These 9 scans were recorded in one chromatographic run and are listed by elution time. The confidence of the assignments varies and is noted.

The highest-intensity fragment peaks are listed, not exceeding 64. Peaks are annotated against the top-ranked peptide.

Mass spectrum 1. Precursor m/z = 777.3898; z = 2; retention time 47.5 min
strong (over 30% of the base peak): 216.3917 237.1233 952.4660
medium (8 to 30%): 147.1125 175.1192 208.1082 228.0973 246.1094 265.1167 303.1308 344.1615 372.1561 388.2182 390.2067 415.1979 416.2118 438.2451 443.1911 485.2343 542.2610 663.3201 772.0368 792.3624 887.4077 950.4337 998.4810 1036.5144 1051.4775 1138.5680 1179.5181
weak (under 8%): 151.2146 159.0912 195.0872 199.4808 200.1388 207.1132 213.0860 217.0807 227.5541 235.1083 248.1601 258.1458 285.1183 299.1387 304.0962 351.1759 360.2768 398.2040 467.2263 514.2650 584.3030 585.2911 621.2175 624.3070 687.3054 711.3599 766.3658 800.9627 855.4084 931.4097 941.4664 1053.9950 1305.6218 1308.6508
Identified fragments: y1 175.1192 | y9 855.4084 | y10 952.4660 | y14 1308.6508 | b2 246.1094 | b3 303.1308 | b4 416.2118 | b12 1138.5680 | b2-H2O 228.0973 | b3-H2O 285.1183 | b4-H2O 398.2040 | b5-H2O 485.2343 | b6-H2O 584.3030 | a4 388.2182 | int GIS 258.1458
Proposed peptides:
1) [Carbamidomethyl]-STGISVPGPMGPSGPR, 35%

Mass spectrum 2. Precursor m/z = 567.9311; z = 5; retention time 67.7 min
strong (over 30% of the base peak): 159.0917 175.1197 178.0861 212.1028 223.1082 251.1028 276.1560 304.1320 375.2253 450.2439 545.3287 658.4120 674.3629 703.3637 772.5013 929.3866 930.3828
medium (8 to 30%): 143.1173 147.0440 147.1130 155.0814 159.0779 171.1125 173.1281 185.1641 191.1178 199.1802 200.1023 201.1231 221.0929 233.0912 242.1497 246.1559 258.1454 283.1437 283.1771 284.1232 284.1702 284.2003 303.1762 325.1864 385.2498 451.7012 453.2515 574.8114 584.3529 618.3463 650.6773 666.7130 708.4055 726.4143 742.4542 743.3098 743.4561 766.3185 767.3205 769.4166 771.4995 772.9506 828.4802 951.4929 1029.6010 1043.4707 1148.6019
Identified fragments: y1 147.1130 | y2 284.1702 | y4(2+) 283.1437 | y9 1148.6019 | y9(2+) 574.8114 | y13(2+) 772.9506 | b2 201.1231 | b4 385.2498 | b8 726.4143 | y14-NH3(2+) 828.4802 | b8-H2O 708.4055 | a2 173.1281
Proposed peptides:
1) VTIAQGGVLPNIQAVLLPKKTESH[Carbamidomethyl]HK, 15%
2) VTIAQGGVLPNIQAVLLPKK[Carbamidomethyl]TESHHK, 10%
3) VTIAQGGVLPNIQAVLLPK[Carbamidomethyl]KTESHHK, 10%
Too few site-determining ions to place the modification firmly.

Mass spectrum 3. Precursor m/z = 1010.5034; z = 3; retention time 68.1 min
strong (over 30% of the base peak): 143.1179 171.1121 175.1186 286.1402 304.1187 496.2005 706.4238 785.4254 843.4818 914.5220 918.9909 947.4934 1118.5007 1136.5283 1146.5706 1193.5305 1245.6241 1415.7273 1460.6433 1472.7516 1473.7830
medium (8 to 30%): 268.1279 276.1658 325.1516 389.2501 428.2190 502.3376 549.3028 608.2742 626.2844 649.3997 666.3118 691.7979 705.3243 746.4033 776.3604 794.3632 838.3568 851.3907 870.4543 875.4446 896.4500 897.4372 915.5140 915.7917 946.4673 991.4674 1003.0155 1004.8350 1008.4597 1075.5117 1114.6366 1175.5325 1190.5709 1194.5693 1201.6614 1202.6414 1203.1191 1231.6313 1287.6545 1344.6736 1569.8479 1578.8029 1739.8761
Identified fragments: y1 175.1186 | y2 276.1658 | y3 389.2501 | y4 502.3376 | y5 649.3997 | y6 706.4238 | y7 843.4818 | y8 914.5220 | y10 1114.6366 | y11 1201.6614 | y15 1569.8479 | y15(2+) 785.4254 | y17 1739.8761 | y17(2+) 870.4543 | y18(2+) 918.9909 | y19(2+) 947.4934 | y26(2+) 1287.6545 | b2 171.1121 | b3 286.1402 | b7 626.2844 | b9 838.3568 | b11 1008.4597 | b12 1136.5283 | b13 1193.5305 | b16 1460.6433 | y10-NH3(2+) 549.3028 | y20-NH3(2+) 1003.0155 | b3-H2O 268.1279 | b4-H2O 325.1516 | b7-H2O 608.2742 | b8-H2O 705.3243 | b12-H2O 1118.5007 | b13-H2O 1175.5325 | a2 143.1179 | p-NH3(3+) 1004.8350 | int P[Oxidation]P[Oxidation]GPD 496.2005
Proposed peptides:
1) GLDGP[Oxidation]P[Oxidation]GPDGLQGPP[Oxidation]GPP[Oxidation]GTSSIAHGFLITR, 65%
2) GLDGPP[Oxidation]GP[Oxidation]DGLQGPP[Oxidation]GPP[Oxidation]GTSSIAHGFLITR, 5%
Too few site-determining ions to place the modification firmly.

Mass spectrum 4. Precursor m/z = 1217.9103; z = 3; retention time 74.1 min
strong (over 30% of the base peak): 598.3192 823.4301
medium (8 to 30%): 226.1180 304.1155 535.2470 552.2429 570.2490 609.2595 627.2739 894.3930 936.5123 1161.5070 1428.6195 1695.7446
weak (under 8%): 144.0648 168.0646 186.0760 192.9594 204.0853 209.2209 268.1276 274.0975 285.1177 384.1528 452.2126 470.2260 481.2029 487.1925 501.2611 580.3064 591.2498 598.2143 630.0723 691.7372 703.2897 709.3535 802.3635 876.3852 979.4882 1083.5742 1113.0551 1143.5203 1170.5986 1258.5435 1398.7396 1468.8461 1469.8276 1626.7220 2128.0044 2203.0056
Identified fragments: y4 501.2611 | y5 598.3192 | y7 823.4301 | y8 936.5123 | y9 1083.5742 | y10 1170.5986 | y12 1398.7396 | b3 274.0975 | b7 570.2490 | b8 627.2739 | b11 894.3930 | b14 1161.5070 | b15 1258.5435 | b17 1428.6195 | b20 1695.7446 | y5-H2O 580.3064 | y6-NH3 709.3535 | b5-H2O 384.1528 | b6-H2O 481.2029 | b7-H2O 552.2429 | b8-H2O 609.2595 | b11-H2O 876.3852 | b14-H2O 1143.5203 | int PQ 226.1180 | int GP[Oxidation]P 268.1276 | int PPQE 452.2126 | int P[Oxidation]PGP[Oxidation]PG 535.2470
Proposed peptides:
1) TGDAGPAGP[Oxidation]PGP[Oxidation]PGPP[Oxidation]GP[Oxidation]PGPPSGGYDLSFLPQPPQEK, 10%
2) TGDAGPAGP[Oxidation]PGP[Oxidation]PGP[Oxidation]PGPP[Oxidation]GPPSGGYDLSFLPQPPQEK, 5%
3) TGDAGPAGP[Oxidation]PGPP[Oxidation]GP[Oxidation]PGP[Oxidation]PGPPSGGYDLSFLPQPPQEK, 5%
4) TGDAGPAGPP[Oxidation]GP[Oxidation]PGP[Oxidation]PGP[Oxidation]PGPPSGGYDLSFLPQPPQEK, 5%
Too few site-determining ions to place the modification firmly.

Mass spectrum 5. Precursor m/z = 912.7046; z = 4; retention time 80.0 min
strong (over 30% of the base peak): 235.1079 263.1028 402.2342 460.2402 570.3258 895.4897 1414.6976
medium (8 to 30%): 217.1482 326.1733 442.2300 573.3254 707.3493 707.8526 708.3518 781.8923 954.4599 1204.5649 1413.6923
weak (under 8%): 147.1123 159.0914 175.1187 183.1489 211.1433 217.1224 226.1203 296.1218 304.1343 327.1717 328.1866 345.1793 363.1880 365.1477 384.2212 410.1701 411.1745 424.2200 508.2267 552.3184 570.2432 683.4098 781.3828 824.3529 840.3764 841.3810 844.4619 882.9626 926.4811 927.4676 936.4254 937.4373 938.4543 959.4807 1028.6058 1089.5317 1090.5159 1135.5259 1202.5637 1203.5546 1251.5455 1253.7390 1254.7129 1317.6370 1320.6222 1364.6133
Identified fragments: y1 175.1187 | y9 1028.6058 | y17(2+) 882.9626 | y18(2+) 926.4811 | b2 263.1028 | b11 1135.5259 | y10-NH3(2+) 570.3258 | a2 235.1079 | imm. W 159.0914
Proposed peptides:
1) FN[Deamidated]GGGHINHSIFWTNLSPNGGGEPQGELLEAIKR, 55%

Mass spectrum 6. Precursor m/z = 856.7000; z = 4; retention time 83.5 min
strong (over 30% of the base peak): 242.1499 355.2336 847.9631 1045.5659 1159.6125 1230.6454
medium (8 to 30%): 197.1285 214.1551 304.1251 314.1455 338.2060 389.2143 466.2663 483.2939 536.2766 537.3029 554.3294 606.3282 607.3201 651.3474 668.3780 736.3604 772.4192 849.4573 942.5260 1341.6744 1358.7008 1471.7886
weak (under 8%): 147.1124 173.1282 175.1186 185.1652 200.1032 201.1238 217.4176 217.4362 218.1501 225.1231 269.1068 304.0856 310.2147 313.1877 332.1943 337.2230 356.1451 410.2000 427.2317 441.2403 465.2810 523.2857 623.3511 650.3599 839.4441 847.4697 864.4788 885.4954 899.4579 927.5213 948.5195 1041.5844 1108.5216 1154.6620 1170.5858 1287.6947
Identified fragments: y1 147.1124 | y3 332.1943 | y7 772.4192 | y8 885.4954 | y9 942.5260 | y10 1041.5844 | y11 1154.6620 | b6 650.3599
Proposed peptides:
1) QHLASIYEKEEDWRNAAQVLVGIPLETGQK via the M+1 peak, 90%
Modified residues: none
Calculated monoisotopic mass: 3421.7630 Da
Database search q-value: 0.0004
Organism: Bos taurus

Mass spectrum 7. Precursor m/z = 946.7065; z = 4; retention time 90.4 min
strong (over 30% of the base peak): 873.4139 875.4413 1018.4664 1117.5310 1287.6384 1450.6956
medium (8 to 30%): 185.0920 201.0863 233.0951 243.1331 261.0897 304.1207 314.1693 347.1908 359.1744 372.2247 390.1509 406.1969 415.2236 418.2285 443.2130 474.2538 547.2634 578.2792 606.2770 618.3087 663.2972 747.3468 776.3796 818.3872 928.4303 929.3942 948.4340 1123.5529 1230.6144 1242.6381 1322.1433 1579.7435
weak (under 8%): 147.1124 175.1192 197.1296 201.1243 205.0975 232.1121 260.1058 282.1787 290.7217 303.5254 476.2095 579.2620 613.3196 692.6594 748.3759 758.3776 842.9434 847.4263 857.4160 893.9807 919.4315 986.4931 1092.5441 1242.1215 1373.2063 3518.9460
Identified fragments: y1 147.1124 | y4 415.2236 | y8 873.4139 | y9 986.4931 | y10 1123.5529 | y22(2+) 1242.1215 | y23(2+) 1322.1433 | b2 261.0897 | y16-NH3(2+) 928.4303 | b3-H2O 390.1509 | a2 233.0951
Proposed peptides:
1) EMFGSGTAC[Carbamidomethyl]VVC[Carbamidomethyl]PVSTILYKDETIHIPTMENGPK via the M+2 peak, 60%

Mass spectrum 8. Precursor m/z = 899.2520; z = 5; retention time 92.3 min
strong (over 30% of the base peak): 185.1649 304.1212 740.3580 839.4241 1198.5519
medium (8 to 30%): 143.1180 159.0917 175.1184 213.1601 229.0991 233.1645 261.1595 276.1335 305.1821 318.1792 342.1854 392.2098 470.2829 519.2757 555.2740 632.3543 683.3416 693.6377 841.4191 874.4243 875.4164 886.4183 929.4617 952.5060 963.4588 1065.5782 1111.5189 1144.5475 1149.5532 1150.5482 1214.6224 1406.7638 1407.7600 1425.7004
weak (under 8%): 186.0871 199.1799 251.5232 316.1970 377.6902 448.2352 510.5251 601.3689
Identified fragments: y3 305.1821 | y4 392.2098 | y5 555.2740 | y6 683.3416 | y7 740.3580 | y8 839.4241 | y9 952.5060 | y10 1065.5782 | y13 1406.7638 | b2 213.1601 | a2 185.1649 | int GQ 186.0871 | int PM 229.0991 | int PMI 342.1854 | y13 13C 1407.7600
Proposed peptides:
1) VLPLEEAYRFHEFHSPALEDADFENKPMILLVGQYSTGK via the M+1 peak, 85%
Modified residues: none
Calculated monoisotopic mass: 4490.2257 Da
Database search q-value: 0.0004
Organism: Bos taurus

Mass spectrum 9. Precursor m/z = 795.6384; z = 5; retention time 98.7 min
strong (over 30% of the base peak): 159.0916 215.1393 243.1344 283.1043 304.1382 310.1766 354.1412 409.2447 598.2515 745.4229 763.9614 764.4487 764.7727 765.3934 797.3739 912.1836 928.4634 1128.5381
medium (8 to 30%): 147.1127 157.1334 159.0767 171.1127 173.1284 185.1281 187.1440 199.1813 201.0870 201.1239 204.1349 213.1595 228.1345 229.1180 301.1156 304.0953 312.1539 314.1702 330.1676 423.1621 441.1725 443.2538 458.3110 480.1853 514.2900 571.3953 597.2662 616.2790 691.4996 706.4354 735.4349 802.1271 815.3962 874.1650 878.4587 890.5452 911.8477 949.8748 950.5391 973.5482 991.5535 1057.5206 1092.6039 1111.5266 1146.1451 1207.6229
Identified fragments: y1 147.1127 | y2 310.1766 | y3 409.2447 | y12(2+) 763.9614 | y19(2+) 1146.1451 | y19(3+) 764.4487 | y20(3+) 802.1271 | y23(3+) 911.8477 | b3 301.1156 | b9 815.3962 | b10 928.4634 | b11 1057.5206 | b12 1128.5381 | b25(3+) 878.4587 | b3-H2O 283.1043 | b4-H2O 354.1412 | b5-H2O 441.1725 | b7-H2O 597.2662 | b7-NH3 598.2515 | b9-H2O 797.3739 | b12-NH3 1111.5266 | a2 159.0767 | int AL-CO 157.1334 | int SL-CO 173.1284 | int AL 185.1281 | int TI-CO 187.1440 | int EA 201.0870 | int SL 201.1239 | int TI 215.1393 | int LD 229.1180 | int LE 243.1344 | int LDT-H2O 312.1539 | int LEA 314.1702 | int LDT 330.1676 | y23(3+) 13C 912.1836
Proposed peptides:
1) EGNASGVSLLEALDTILPPTRPTDK[Carbamidomethyl]PLRLPLQDVYK, 25%

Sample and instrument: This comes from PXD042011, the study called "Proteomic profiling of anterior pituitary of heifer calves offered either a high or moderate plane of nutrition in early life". The analysed material came from Bos taurus. Frozen pituitary tissue was bead-homogenised and the protein extracted, then digested with the PreOmics iST kit. Label-free LC-MS/MS used an M-Class UPLC coupled to a Q Exactive HF-X in random order. Proteins were quantified with MaxQuant. Recorded for this sample: material: anterior pituitary; time: 21 weeks of age. Peptides were produced with trypsin as the protease. Dissociation method: HCD.